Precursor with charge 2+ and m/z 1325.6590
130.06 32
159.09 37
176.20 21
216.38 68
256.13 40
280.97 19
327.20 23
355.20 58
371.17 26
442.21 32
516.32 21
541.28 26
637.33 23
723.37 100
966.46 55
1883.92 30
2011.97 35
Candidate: WPSAVVEGGSSGSGLLTVAGDGSYQLR
Est. probability: 0.60
Runners-up: nothing close
Precursor neutral mass: 2649.303 Da
Peak annotations: 159.09 immonium W; 256.13 int. PSA; 355.20 int. PSAV; 371.17 b3; 442.21 b4; 541.28 b5; 723.37 y6; 966.46 y9

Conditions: Cleaved with trypsin. The instrument used was Q Exactive HF.